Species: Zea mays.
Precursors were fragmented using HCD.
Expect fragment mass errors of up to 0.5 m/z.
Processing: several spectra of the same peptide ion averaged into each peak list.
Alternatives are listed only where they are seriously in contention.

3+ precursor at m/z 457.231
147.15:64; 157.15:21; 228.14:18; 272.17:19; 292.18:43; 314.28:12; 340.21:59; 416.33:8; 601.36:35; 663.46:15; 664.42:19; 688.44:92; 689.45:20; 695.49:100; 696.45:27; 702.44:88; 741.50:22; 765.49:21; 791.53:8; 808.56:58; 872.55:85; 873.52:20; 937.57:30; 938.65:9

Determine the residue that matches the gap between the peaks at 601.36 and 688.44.
Observed 87.08, residue mass 87.03, matched to serine (S).

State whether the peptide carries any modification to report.
Yes - oxidation on M9.

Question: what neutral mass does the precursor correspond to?
Using (m/z − 1.00728) × 3, the mass is 1368.671 Da.

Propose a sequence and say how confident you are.
AAEPEIASM(+15.99)AVHK
How sure: 99%

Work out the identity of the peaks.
[(147.15, "y1"), (228.14, "y4++"), (272.17, "b3"), (601.36, "y5"), (664.42, "b7-H2O"), (688.44, "y6"), (689.45, "y6 iso1"), (872.55, "y8"), (873.52, "y8 iso1")]

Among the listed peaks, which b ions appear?
b3.

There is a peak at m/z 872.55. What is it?
The ion observed at m/z 872.55 is y8. It represents the last 8 residues (IASMAVHK), charge 1+.

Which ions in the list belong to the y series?
y1, y4, y5, y6 and y8.